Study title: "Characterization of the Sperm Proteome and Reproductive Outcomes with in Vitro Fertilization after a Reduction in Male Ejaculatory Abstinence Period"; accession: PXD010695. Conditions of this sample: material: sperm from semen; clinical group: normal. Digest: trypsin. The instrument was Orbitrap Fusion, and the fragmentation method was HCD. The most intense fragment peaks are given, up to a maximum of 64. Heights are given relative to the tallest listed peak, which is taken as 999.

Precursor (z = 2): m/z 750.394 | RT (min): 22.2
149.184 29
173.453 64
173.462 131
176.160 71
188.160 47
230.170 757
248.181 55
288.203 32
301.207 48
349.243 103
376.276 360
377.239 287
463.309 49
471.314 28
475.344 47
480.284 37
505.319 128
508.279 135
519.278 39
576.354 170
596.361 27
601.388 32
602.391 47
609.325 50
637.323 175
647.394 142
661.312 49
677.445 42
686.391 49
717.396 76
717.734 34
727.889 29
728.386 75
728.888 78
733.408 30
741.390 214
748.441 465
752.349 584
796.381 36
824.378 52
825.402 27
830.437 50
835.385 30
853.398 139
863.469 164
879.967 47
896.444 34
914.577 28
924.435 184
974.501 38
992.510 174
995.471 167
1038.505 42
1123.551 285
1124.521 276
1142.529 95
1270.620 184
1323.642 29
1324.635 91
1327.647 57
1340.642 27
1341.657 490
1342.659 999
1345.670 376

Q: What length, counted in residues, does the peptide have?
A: The peptide is 9 residues long.

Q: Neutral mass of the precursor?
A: Using (m/z − 1.00728) × 2, the mass is 1498.773 Da.

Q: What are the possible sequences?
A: [+229.1629]-FMEDTAAEK[+229.1629]
Conf.: 99%

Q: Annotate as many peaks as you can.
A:
376.276 y1 +K[+229.1629]
505.319 y2 +E
576.354 y3 +A
647.394 y4 +A
748.441 y5 +T
863.469 y6 +D
992.510 y7 +E
1123.551 y8 +M
377.239 b1 +[+229.1629]-F
508.279 b2 +M
637.323 b3 +E
752.349 b4 +D
853.398 b5 +T
924.435 b6 +A
995.471 b7 +A
1124.521 b8 +E
974.501 y7-H2O
835.385 b5-H2O
349.243 a1
480.284 a2
609.325 a3
825.402 a5
896.444 a6
741.390 precursor-H2O++
230.170 whole tag